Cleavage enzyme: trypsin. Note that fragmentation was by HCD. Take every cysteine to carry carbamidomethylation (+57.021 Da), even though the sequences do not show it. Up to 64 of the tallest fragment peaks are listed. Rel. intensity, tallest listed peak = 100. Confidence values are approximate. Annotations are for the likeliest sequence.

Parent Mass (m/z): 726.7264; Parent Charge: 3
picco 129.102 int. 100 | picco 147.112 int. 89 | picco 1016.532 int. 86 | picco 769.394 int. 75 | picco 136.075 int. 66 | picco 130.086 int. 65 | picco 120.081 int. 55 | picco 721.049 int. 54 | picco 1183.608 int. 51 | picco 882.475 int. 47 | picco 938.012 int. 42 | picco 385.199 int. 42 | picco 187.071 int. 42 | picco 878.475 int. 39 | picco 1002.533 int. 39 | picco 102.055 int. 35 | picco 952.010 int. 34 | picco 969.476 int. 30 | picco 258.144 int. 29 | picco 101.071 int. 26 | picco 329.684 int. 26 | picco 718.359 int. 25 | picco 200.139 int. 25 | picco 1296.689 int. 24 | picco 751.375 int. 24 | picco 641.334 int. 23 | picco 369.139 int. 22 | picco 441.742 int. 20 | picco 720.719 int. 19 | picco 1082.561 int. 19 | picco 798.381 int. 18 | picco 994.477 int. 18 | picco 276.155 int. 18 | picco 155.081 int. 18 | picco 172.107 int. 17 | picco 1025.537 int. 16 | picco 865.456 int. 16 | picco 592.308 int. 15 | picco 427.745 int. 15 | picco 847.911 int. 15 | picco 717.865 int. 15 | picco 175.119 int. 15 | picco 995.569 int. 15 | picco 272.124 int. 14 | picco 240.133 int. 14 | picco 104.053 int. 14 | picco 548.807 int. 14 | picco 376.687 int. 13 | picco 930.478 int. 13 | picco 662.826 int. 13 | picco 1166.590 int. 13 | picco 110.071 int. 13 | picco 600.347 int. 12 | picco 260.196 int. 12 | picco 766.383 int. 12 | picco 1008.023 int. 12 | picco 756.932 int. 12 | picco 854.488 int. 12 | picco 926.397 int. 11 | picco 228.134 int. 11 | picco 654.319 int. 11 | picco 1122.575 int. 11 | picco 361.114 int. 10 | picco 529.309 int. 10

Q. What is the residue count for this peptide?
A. 17 residues.

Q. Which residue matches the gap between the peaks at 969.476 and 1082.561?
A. A residue mass of 113.084, that of leucine or isoleucine (L/I), matches the observed gap of 113.085.

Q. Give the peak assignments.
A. {"101.071": "immonium Q", "102.055": "immonium E", "120.081": "immonium F", "129.102": "y1-H2O", "130.086": "y1-NH3", "147.112": "y1", "200.139": "a2", "228.134": "b2", "258.144": "y2-H2O", "276.155": "y2", "376.687": "b6-NH3^2+", "385.199": "b6^2+", "441.742": "b7^2+", "548.807": "b9^2+", "592.308": "y9^2+", "641.334": "b5", "720.719": "p-H2O^3+", "721.049": "p-NH3^3+", "756.932": "b12^2+", "769.394": "b6", "854.488": "a7", "865.456": "b7-NH3", "878.475": "b14^2+", "882.475": "b7", "952.010": "b15^2+", "969.476": "y7", "995.569": "b8", "1008.023": "b16-NH3^2+", "1016.532": "b16^2+", "1082.561": "y8", "1166.590": "y9-NH3", "1183.608": "y9", "1296.689": "y10"}

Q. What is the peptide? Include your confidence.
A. NIREQQILTLFRENFEK [very high]

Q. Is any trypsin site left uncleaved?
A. 2 missed: after R3 and R12.

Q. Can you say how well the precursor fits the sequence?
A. -0.9 ppm, based on a calculated m/z of 726.7270.

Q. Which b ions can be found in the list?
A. b2, b5, b6, b7, b8, b9, b12, b14, b15 and b16.

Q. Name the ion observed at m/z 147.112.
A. For m/z 147.112, the assignment is y1: the last residue (K), charge 1+.